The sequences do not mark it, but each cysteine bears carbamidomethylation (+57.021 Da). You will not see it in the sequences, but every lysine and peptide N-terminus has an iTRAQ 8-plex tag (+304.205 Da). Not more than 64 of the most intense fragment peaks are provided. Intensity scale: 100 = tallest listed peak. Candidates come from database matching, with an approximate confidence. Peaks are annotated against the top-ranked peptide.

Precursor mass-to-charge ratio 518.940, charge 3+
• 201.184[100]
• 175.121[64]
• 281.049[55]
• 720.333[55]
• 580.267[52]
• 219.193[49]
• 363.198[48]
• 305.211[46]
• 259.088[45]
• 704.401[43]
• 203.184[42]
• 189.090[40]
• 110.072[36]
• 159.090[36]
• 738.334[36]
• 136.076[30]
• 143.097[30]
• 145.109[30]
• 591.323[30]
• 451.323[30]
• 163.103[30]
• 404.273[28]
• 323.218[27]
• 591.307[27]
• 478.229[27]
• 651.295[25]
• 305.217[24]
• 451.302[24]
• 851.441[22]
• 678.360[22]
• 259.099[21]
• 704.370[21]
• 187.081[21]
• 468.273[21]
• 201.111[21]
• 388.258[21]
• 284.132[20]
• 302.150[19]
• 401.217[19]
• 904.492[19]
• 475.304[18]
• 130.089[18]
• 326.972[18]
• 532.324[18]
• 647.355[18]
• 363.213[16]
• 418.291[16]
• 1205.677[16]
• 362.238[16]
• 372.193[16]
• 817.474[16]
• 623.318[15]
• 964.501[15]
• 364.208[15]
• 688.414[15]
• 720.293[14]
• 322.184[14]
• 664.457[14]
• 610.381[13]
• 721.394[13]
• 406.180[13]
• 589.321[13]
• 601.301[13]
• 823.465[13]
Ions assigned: y1 = 175.121, tag ion = 305.211, y3 = 363.198, y4 = 478.229, b2 = 580.267, y5 = 591.307, a3 = 623.318, b3 = 651.295, y6 = 704.401, b4-H2O = 720.333, b4 = 738.334, y7 = 817.474, b5 = 851.441, y8 = 904.492, b6 = 964.501
Top hit: CDASLLLDSTR, 99%
PTMs: only the fixed ones
Formula: C57[13C]7H111N18[15N]O23S
Theoretical neutral mass: 1553.8026 Da
Explained intensity: 30%
Residues whose order the peaks leave open: C1-D2, S9-T10

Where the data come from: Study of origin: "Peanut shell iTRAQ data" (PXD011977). The origin of the sample is Arachis hypogaea. The enzyme used for digestion was trypsin. For these measurements the instrument was TripleTOF 5600.